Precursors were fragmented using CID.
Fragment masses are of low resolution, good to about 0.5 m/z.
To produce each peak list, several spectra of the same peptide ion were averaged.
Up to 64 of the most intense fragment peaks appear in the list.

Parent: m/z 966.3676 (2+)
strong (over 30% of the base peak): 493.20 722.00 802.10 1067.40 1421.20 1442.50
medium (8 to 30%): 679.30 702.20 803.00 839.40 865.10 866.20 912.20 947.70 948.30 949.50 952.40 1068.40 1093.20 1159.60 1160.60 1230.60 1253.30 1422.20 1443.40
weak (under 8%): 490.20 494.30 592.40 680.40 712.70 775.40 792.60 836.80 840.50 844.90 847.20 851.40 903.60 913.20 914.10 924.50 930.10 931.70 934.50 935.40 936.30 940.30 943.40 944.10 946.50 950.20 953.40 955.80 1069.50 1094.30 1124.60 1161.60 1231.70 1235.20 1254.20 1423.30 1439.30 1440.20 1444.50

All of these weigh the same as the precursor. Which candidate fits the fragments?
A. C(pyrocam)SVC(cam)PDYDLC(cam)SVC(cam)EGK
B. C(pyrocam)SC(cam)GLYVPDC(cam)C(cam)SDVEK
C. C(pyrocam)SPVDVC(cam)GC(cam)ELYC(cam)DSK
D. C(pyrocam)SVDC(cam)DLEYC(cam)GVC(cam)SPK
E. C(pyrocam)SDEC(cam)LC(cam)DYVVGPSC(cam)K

A, i.e. C(pyrocam)SVC(cam)PDYDLC(cam)SVC(cam)EGK. b and y ions matched to peaks: 17 for A, 3 for B, 4 for C, 2 for D and 2 for E.

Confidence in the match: 99%
Assigned peaks:
y4	493.20
y5	592.40
y6	679.30
y7	839.40
y8	952.40
y9	1067.40
y10	1230.60
y12	1442.50
y12++	722.00
y13++	802.10
y14++	851.40
b4	490.20
b6	702.20
b7	865.10
b9	1093.20
b10	1253.30
y8-H2O	934.50
y8-NH3	935.40
b7-H2O	847.20
y4 isotope	494.30
y6 isotope	680.40
y7 isotope	840.50
b7 isotope	866.20
y8 isotope	953.40
y9 isotope	1068.40
b9 isotope	1094.30
y10 isotope	1231.70
b10 isotope	1254.20
y12 isotope	1443.40